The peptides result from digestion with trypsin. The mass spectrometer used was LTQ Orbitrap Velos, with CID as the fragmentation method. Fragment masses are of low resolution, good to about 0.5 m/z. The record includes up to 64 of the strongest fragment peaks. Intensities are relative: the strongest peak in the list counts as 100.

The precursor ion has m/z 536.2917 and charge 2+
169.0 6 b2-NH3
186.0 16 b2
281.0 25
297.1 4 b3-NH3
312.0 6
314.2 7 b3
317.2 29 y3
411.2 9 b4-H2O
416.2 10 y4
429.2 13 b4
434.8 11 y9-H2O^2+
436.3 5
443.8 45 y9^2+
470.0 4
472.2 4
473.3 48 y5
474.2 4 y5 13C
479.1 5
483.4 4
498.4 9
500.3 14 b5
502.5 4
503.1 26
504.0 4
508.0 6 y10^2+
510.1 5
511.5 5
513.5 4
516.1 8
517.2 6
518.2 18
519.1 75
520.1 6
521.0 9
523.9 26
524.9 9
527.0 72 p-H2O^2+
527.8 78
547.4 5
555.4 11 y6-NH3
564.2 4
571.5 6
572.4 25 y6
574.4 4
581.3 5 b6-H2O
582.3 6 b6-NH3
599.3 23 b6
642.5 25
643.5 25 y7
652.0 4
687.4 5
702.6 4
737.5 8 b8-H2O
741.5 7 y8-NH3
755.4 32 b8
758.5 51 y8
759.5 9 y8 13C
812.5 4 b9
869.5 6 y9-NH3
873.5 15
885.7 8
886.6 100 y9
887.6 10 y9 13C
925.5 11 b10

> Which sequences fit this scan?
1. GQQDAVGVGLK, 0.99

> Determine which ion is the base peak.
The annotation at m/z 886.6 is y9, which stands for the last 9 residues (QDAVGVGLK), charge 1+.

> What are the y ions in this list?
y3, y4, y5, y6, y7, y8, y9 and y10.